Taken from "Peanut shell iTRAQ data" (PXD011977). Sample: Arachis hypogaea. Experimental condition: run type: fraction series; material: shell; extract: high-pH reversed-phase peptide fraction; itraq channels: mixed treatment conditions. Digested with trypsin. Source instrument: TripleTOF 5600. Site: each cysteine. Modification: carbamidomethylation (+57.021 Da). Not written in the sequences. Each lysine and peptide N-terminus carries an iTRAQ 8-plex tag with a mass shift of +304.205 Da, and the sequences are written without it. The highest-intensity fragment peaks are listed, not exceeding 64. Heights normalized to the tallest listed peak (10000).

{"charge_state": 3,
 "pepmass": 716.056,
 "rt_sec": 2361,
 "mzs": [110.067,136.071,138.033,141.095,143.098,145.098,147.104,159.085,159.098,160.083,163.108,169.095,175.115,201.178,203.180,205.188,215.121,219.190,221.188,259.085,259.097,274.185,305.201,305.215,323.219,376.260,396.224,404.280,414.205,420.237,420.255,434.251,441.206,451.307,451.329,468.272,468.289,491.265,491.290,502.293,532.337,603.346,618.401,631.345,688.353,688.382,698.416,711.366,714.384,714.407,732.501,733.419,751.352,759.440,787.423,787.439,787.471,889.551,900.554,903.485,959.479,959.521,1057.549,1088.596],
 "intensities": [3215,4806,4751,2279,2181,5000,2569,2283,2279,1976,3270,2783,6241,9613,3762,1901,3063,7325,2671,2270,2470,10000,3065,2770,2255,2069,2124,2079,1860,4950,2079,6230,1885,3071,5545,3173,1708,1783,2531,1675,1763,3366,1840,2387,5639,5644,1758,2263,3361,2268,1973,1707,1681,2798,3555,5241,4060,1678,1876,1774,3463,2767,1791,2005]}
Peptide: YYGVIMGVGTSPDLDVR
Match probability: 0.99
Modifications: only the fixed ones
Chemical formula: C89[13C]7H152N23[15N]O29S
Share of listed intensity explained: 22%
Bonds covered: 10 of 16
Fragment assignments:
175.115	y1
274.185	y2
468.272	b1
502.293	y4
603.346	a2
631.345	b2
688.353	b3
714.384	y6
787.423	b4
959.479	y9
1088.596	b7